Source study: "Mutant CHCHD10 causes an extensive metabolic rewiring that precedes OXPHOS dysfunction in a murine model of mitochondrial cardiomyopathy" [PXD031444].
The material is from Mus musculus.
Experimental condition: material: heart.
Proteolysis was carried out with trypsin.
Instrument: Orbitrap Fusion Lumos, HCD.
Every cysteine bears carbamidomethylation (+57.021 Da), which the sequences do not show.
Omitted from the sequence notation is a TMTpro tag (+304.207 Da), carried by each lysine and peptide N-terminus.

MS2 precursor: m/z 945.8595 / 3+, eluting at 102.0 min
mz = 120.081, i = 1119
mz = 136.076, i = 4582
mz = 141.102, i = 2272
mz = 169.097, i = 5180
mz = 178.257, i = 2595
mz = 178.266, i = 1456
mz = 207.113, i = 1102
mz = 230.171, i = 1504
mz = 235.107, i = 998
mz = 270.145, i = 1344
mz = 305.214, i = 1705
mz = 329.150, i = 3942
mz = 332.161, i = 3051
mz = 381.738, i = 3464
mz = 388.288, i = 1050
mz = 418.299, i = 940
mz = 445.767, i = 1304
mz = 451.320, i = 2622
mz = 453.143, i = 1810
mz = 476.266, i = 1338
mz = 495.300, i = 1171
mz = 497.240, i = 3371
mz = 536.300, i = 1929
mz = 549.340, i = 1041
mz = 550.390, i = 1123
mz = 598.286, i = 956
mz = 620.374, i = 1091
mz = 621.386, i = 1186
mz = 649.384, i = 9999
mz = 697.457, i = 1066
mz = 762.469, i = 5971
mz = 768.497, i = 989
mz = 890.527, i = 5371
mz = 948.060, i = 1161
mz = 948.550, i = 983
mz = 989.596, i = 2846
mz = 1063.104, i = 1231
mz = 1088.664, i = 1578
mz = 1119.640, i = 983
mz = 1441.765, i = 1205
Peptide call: SGSLIQVVTTDGKTELTPAYF, probability 0.99
Modifications: only the fixed ones; Chemical formula: C116[13C]14H209N25[15N]4O40; Calculated monoisotopic mass: 2834.5563 Da; Share of listed intensity explained: 70%; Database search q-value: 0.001; Protein: Dihydropteridine reductase (Qdpr, Q8BVI4); Precursor neutral mass: 2834.557 Da; Residues the ladder does not order: S1-S3, T9-K13, T14-E15, P18-A19, Y20-F21
Assignments: y2 329.150, y4 497.240, y5 598.286, b3 536.300, b4 649.384, b5 762.469, b6 890.527, b7 989.596, b8 1088.664, b13++ 948.060, b15++ 1063.104, b16++ 1119.640, a4 621.386, int(PA-CO) 141.102, int(PA) 169.097, int(AY-CO) 207.113, int(AY) 235.107, int(TPA) 270.145, int(PAY) 332.161, imm. F 120.081, imm. Y 136.076, tag ion 305.214